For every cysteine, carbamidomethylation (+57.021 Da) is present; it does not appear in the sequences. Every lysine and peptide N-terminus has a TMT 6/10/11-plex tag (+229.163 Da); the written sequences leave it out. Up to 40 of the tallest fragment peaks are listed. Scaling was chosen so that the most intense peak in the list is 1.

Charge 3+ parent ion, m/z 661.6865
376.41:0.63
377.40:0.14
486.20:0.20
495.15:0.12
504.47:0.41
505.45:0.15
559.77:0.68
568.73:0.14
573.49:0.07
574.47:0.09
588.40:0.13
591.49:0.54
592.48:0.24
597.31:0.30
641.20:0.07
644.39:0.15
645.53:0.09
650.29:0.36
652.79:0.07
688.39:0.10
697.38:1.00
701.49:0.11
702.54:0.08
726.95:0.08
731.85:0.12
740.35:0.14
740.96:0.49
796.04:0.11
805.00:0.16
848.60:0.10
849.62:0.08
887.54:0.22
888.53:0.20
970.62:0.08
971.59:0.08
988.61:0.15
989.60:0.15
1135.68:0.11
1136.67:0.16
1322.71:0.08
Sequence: QTELGETFGEASQK
Confidence in the match: confident
Alternative assignments: none found
Modified residues: only the fixed ones | Precursor error: +0.7 ppm | Bonds covered: 8 of 13 | Organism: Homo sapiens | Measured neutral mass: 1982.038 Da
Labelled peaks: 376.41 is y1, 377.40 is y1 isotope, 495.15 is b7++, 504.47 is y2, 505.45 is y2 isotope, 568.73 is b8++, 573.49 is y3-H2O, 574.47 is y3-NH3, 588.40 is b3, 591.49 is y3, 592.48 is y3 isotope, 644.39 is y4-H2O, 701.49 is b4, 740.35 is b12++, 848.60 is y6, 887.54 is b6, 970.62 is b7-H2O, 988.61 is b7, 1135.68 is b8

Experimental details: The sample analysed here came from Homo sapiens. Conditions of this sample: run type: fraction series; strain: Jurkat; material: cells; health: T-cell acute lymphoblastic leukemia cell line; time: 4 hours; tmt channels: vehicle (DMSO) x3, ALV1 1 µM, ALV2 1 µM; fraction: 13. Protease used: trypsin. Measured on Orbitrap Fusion Lumos (CID). Fragment masses are of low resolution, good to about 0.5 m/z.